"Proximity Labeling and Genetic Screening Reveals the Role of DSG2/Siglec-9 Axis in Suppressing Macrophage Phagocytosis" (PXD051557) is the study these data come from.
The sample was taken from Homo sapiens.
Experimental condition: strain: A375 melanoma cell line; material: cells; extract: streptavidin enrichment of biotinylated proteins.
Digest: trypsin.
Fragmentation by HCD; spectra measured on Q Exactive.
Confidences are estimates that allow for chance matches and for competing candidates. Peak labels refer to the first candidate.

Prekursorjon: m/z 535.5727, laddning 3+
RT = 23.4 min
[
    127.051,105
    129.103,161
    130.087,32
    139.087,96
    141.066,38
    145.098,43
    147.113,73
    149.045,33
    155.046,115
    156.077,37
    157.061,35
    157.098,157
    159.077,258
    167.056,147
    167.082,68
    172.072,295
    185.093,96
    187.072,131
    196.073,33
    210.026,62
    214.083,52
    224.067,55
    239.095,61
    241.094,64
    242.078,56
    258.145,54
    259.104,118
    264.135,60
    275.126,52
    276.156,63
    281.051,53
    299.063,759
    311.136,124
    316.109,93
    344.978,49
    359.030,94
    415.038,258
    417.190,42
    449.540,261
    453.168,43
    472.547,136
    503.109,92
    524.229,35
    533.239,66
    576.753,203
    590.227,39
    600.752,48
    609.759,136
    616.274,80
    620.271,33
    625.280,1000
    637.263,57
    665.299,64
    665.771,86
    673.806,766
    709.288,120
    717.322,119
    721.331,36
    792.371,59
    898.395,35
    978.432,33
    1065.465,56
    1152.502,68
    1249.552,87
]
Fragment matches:
147.113 y1+ +K
276.156 y2+ +E
721.331 y5+ +C[+57.0215]RE
792.371 y6+ +A
978.432 y8+ +GE
1065.465 y9+ +S
533.239 y9++
1152.502 y10+ +S
576.753 y10++
1249.552 y11+ +P
625.280 y11++
673.806 y12++ +P
449.540 y12+++
717.322 y13++ +S
172.072 b2+ +GN
259.104 b3+ +S
129.103 y1-H2O+
130.087 y1-NH3+
258.145 y2-H2O+
524.229 y9-H2O++
616.274 y11-H2O++
665.299 y12-NH3++
155.046 b2-NH3+
241.094 b3-H2O+
242.078 b3-NH3+
157.098 internal SP-CO
159.077 internal GE-CO
167.082 internal SP-H2O
185.093 internal SP
187.072 internal GE
Candidates, best first: {"GNSPPSSGEAC[+57.0215]REEK": "99%"}
Modifications: carbamidomethylation on C11
Mass error: +4.1 ppm
Matched intensity: 59%
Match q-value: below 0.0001
Measured neutral mass: 1603.696 Da